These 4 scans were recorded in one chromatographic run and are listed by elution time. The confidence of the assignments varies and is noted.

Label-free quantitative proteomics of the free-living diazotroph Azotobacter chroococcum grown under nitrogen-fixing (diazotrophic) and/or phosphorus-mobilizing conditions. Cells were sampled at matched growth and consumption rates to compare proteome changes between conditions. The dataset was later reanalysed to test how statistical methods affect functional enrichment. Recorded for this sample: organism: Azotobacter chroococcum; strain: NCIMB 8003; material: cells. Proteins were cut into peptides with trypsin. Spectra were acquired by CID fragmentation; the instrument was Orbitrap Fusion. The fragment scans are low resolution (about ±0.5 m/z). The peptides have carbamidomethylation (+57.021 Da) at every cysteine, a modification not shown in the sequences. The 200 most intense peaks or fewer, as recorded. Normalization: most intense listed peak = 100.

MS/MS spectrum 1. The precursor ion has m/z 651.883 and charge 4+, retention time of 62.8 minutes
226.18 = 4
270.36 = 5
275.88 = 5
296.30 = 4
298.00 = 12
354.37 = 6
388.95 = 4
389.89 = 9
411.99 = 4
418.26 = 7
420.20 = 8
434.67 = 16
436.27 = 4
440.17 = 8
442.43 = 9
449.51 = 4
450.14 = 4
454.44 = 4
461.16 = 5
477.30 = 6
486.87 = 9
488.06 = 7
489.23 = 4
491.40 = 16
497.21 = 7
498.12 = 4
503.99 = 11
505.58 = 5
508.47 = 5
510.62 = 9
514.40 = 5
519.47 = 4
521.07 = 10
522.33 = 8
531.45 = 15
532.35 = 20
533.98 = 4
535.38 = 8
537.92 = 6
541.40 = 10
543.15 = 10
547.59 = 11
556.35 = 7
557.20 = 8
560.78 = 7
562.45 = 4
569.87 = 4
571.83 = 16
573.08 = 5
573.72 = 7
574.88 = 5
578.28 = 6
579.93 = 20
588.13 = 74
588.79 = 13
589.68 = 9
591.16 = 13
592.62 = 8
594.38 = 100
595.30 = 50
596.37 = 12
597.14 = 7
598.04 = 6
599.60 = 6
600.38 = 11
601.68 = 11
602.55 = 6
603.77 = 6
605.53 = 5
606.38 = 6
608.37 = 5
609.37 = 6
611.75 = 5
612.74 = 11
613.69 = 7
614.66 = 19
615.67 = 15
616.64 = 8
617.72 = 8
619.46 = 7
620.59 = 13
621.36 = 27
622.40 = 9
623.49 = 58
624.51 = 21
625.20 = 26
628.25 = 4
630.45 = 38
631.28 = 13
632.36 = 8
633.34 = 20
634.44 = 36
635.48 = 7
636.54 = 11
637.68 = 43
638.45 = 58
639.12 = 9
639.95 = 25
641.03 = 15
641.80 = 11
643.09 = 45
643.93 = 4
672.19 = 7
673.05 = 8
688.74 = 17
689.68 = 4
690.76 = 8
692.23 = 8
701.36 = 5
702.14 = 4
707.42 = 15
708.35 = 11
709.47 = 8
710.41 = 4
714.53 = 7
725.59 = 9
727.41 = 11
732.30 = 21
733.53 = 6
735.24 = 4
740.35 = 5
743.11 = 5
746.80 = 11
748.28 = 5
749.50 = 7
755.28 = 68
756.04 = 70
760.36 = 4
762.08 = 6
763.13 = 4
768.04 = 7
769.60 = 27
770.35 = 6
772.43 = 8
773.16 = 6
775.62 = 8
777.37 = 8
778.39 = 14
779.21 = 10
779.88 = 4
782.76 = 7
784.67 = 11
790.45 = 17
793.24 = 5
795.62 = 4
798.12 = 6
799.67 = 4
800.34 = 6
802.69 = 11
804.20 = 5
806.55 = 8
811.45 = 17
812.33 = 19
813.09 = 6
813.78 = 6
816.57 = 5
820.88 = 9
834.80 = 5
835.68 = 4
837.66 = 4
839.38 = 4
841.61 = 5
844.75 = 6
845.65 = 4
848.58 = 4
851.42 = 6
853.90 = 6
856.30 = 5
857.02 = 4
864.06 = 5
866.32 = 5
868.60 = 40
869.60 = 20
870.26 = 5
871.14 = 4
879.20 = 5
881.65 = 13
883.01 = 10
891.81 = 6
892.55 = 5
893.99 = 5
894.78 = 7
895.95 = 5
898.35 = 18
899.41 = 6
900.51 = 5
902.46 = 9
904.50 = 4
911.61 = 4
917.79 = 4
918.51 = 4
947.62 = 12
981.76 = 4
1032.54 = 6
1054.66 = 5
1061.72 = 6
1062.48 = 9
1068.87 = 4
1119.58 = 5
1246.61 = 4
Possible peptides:
1) RSLALPMVILGTAHPVKFPEAVEK with an M+1 precursor [99%]
Elemental formula: C120H199N31O31S | Theoretical neutral mass: 2602.4669 Da | Measured neutral mass: 2603.503 Da (M+1 peak)
Ions assigned:
491.40,b9++
541.40,b5
638.45,b6
688.74,y19+++
755.28,y14++
769.60,b7
812.33,y15++
868.60,b8 or y16++
947.62,y8
981.76,b9

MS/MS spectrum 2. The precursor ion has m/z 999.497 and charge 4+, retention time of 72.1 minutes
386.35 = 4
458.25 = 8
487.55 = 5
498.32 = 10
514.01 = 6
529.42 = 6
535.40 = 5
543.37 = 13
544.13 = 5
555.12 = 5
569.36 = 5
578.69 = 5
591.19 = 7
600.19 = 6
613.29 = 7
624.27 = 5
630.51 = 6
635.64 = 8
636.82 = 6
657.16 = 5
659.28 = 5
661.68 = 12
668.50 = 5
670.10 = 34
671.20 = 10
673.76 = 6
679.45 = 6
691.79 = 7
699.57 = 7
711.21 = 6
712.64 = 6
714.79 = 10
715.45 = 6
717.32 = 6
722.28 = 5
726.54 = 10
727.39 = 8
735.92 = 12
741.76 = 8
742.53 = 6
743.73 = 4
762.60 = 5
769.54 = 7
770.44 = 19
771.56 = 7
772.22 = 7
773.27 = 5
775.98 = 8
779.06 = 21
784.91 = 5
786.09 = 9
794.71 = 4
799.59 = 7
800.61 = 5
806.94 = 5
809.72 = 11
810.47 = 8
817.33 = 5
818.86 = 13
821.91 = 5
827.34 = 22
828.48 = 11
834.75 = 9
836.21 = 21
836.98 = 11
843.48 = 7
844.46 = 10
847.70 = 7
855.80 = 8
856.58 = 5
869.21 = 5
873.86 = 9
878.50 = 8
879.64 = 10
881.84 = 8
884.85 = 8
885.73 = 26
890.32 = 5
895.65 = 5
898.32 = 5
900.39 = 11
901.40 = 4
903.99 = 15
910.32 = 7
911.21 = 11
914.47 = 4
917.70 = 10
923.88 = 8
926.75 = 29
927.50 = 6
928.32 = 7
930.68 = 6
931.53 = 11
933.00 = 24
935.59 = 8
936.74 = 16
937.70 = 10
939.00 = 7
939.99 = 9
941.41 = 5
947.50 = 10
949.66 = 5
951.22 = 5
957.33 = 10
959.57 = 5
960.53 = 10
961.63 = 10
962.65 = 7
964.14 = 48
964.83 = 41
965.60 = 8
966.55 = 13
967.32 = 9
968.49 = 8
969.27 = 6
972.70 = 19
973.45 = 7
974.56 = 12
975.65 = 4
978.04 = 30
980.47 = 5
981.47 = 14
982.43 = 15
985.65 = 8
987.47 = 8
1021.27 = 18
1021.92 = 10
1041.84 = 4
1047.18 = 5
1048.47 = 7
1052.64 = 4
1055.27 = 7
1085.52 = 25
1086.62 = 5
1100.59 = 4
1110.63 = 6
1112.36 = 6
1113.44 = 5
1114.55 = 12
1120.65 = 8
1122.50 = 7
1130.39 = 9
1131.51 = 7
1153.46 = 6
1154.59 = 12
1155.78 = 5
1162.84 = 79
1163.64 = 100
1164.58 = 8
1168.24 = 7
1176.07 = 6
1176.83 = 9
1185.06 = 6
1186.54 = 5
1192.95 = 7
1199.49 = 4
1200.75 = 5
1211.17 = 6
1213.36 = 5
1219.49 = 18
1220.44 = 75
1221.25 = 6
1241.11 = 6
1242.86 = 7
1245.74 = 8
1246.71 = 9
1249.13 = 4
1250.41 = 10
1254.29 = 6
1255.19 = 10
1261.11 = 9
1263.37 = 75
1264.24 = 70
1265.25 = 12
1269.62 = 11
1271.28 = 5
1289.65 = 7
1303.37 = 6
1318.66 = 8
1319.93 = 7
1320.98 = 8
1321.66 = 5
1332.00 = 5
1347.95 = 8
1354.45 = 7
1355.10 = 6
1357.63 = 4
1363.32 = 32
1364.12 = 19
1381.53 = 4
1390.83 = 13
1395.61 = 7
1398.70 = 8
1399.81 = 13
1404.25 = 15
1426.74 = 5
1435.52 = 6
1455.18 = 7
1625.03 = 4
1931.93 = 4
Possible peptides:
1) AQEDKSNAGALIASLSNPWGDTTSAEQ[Deamidated]SSTGYKAVWPR [40%]
2) AQEDKSNAGALIASLSN[Deamidated]PWGDTTSAEQSSTGYKAVWPR [15%]
3) AQEDKSNAGALIASLSNPWGDTTSAEQSSTGYKAVWPR with an M+1 precursor [10%]
4) AQEDKSN[Deamidated]AGALIASLSNPWGDTTSAEQSSTGYKAVWPR [5%]
5) none of these [30%]
Measured neutral mass: 3993.959 Da
Ions assigned (best match):
458.25,y3
543.37,b11++
635.64,b13++
659.28,b6
775.98,y21+++
779.06,b16++
827.34,b8-NH3
828.48,b8-NH3 13C
836.21,b17++
844.46,b8
935.59,y17++
1021.92,y19++
1085.52,b11
1086.62,b11 13C
1162.84,y21++
1220.44,y22++
1263.37,y23++
1269.62,b13
1363.32,y25++

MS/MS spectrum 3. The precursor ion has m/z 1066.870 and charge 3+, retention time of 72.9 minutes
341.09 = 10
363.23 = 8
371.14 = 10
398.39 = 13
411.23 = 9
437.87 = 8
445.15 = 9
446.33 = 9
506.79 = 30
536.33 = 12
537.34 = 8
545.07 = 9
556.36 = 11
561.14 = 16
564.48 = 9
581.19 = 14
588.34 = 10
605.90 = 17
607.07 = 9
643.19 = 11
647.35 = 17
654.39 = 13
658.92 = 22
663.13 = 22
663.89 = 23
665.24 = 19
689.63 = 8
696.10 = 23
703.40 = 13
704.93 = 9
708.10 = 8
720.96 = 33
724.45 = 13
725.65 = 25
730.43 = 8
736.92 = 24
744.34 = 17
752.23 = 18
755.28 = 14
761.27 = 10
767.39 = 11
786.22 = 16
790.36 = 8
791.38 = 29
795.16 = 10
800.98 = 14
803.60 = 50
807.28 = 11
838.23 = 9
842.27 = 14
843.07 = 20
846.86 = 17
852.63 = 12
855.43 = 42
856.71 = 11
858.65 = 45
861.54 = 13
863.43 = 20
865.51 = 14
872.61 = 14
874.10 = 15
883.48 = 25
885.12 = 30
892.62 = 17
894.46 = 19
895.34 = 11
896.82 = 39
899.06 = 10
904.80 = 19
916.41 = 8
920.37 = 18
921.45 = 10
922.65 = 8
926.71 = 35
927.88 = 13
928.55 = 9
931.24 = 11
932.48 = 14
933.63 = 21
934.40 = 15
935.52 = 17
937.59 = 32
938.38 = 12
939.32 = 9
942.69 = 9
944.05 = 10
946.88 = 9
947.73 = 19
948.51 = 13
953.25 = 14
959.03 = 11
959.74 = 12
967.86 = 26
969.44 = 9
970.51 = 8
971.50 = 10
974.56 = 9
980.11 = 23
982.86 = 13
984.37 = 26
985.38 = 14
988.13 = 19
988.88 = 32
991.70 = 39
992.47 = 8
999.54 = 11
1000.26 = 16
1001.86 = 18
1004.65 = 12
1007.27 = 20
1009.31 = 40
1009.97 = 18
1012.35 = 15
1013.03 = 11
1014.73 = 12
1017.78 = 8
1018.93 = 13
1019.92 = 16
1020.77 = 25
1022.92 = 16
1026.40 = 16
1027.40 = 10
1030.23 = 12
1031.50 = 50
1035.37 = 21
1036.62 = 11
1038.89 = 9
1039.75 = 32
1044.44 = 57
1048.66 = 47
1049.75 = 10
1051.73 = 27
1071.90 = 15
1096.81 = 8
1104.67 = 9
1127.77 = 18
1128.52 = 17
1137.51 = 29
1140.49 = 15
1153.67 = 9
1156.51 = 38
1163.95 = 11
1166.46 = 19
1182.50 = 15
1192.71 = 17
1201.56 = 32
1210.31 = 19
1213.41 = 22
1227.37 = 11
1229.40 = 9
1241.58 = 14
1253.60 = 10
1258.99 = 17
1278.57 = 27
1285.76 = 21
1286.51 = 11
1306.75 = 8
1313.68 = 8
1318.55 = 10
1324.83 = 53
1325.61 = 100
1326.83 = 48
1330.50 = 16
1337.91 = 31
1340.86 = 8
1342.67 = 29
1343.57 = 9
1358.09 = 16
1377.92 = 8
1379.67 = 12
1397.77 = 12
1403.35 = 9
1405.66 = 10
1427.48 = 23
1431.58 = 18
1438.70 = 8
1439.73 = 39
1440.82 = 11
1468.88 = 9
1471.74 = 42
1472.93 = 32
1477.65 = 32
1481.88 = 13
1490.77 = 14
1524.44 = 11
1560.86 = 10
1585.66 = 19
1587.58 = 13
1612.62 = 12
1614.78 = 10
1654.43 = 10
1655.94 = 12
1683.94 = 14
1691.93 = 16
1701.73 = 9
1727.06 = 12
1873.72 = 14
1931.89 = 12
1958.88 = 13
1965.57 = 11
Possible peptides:
1) RYGNDGYGESEISAINFPATEAPVLNSGLR with an M+1 precursor [99%]
Elemental formula: C139H213N39O48 | Theoretical neutral mass: 3196.5425 Da | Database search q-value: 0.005 | Measured neutral mass: 3197.588 Da (M+1 peak)
Ions assigned:
506.79,b9++
663.13,b6 or y13++
855.43,y8
926.71,y9
927.88,y9 13C
937.59,b17++
1012.35,b9
1071.90,b20++
1156.51,y11
1324.83,y13
1439.73,y28++
1471.74,y14
1472.93,y14 13C
1585.66,y15
1612.62,b15
1873.72,b17

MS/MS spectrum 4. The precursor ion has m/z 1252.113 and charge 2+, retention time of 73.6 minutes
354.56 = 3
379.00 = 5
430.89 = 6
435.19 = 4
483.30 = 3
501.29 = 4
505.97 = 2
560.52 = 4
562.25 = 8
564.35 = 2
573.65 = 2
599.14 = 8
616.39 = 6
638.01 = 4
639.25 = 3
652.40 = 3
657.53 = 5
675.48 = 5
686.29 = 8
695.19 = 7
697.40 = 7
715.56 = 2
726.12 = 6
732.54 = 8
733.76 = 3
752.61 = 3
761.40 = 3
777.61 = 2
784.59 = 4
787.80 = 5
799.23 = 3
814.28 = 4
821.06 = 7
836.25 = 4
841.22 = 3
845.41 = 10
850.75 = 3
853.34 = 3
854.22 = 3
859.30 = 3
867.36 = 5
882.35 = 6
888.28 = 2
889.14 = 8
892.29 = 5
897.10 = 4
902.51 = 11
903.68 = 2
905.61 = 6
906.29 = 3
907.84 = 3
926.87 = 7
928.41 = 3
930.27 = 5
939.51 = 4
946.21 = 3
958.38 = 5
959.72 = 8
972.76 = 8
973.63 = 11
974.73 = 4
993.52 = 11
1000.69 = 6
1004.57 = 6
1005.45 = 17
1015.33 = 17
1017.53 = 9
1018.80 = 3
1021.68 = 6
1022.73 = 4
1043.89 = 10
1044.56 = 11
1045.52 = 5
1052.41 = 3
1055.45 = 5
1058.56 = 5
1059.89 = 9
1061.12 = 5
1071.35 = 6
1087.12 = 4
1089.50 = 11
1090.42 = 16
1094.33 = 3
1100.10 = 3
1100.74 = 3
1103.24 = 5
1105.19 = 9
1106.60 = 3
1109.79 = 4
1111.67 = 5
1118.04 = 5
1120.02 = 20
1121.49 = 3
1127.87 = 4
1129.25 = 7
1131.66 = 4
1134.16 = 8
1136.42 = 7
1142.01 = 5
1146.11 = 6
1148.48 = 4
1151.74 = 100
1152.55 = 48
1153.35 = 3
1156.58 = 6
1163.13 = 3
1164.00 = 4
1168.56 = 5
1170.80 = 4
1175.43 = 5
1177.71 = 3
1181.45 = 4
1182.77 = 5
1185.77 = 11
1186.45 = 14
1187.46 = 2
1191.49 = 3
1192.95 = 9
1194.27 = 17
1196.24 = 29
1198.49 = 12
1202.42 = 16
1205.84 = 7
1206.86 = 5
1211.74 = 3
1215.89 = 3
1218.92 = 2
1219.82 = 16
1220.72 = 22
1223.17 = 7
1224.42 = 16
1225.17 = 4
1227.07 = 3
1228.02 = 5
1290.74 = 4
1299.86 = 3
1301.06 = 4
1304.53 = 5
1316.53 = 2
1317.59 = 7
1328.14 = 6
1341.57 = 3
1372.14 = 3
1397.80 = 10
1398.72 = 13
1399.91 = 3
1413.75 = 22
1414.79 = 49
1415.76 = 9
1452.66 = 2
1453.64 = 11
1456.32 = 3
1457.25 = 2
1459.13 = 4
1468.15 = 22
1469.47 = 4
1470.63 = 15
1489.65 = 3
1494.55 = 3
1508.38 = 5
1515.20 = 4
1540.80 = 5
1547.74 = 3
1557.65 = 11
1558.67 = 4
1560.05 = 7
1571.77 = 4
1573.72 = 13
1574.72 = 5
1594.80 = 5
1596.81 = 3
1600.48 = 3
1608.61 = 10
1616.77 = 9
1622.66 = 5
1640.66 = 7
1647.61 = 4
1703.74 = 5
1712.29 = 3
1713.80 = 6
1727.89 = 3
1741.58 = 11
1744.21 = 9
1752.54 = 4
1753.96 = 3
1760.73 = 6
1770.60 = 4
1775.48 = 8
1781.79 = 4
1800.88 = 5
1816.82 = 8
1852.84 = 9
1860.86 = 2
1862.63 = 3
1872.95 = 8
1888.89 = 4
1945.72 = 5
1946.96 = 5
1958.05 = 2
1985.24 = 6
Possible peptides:
1) TVPEMGAGWCPPGM[Oxidation]LGIGIGGTAEK with an M+1 precursor [98%]
Elemental formula: C108H172N28O34S3 | Theoretical neutral mass: 2501.1753 Da | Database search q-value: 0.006 | Measured neutral mass: 2502.211 Da (M+1 peak)
Ions assigned:
562.25,y6
675.48,y7
686.29,b7
732.54,y8
845.41,y9
902.51,y10
903.68,y10 13C
1071.35,b10-H2O
1089.50,b10
1151.74,y23++
1168.56,b11-H2O
1186.45,b11
1187.46,b11 13C
1219.82,y13
1413.75,y15
1573.72,y16
1574.72,y16 13C
1816.82,y18